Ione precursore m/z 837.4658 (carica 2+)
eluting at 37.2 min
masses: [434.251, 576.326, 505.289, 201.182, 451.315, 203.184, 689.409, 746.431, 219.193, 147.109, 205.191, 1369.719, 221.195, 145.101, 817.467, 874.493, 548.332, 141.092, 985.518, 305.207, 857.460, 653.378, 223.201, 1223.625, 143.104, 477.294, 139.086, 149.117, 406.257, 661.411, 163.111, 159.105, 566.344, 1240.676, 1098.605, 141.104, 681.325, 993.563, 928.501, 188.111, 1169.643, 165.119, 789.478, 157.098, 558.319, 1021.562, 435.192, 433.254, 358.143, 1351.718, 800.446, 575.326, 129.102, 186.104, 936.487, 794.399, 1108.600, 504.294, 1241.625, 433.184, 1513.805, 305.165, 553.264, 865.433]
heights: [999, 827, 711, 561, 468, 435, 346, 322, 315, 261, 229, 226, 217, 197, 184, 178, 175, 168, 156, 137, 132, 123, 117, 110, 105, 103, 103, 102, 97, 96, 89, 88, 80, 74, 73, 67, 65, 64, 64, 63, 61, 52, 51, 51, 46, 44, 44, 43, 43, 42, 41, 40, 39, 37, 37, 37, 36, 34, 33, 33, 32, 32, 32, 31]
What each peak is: 451.315 (y1), 566.344 (y2), 653.378 (y3), 800.446 (y4), 857.460 (y5), 928.501 (y6), 985.518 (y7), 1098.605 (y8), 1169.643 (y9), 1240.676 (y10), 434.251 (b1), 505.289 (b2), 576.326 (b3), 689.409 (b4), 746.431 (b5), 817.467 (b6), 874.493 (b7), 1021.562 (b8), 1108.600 (b9), 1223.625 (b10), 558.319 (b3-H2O), 406.257 (a1), 477.294 (a2), 548.332 (a3), 661.411 (a4), 789.478 (a6), 993.563 (a8)
Peptide candidates:
  [iTRAQ8plex]-EAALGAGFSDK[iTRAQ8plex]	firm
Mods: an iTRAQ 8-plex tag on the N-terminus and an iTRAQ 8-plex tag on K11
Calculated monoisotopic mass: 1672.9246 Da
Precursor error: -4.5 ppm
Matched intensity: 57%
Cleavages seen: 10 of 10
Order not shown by the fragments: none

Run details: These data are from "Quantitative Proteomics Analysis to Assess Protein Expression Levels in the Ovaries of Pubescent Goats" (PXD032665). The sample material stems from Capra hircus. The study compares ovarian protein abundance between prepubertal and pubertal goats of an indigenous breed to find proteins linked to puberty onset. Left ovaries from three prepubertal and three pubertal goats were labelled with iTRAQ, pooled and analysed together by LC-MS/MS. Recorded for this sample: strain: Anhui white goat; material: ovary; itraq mix: prepubertal and pubertal ovaries. Protein cleavage by trypsin. Instrument | Q Exactive HF.